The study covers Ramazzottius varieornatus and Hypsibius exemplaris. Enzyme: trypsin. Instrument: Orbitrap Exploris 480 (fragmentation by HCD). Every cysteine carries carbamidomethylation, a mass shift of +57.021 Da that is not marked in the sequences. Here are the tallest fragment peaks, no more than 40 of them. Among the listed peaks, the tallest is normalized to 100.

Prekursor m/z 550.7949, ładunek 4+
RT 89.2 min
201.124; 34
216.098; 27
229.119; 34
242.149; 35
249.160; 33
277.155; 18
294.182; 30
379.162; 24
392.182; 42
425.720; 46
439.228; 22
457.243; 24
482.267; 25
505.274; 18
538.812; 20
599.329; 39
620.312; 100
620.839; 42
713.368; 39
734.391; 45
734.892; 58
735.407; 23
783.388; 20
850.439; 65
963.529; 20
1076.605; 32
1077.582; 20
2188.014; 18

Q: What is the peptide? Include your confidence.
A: LQTNYIDLYLIHNPAHFK, 0.99

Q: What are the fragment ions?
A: 201.124 int(ID-28); 216.098 int(TN); 229.119 int(ID); 242.149 b2; 277.155 y2-17; 294.182 y2; 379.162 int(TNY); 392.182 int(YID); 425.720 y7^2; 439.228 b4-18; 457.243 b4; 482.267 y8^2; 538.812 y9^2; 599.329 y5; 620.312 b5; 713.368 y6; 734.391 y12^2; 734.892 y12^2+i; 735.407 b12-18^2; 850.439 y7; 963.529 y8; 1076.605 y9

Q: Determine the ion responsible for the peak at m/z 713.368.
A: m/z 713.368 is identified as y6, representing the last 6 residues (NPAHFK), charge 1+.

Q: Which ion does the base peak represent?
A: You are looking at b5 at m/z 620.312, which corresponds to the first 5 residues (LQTNY), charge 1+.

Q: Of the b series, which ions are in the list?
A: b2, b4 and b5.

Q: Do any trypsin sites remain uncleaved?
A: It has none.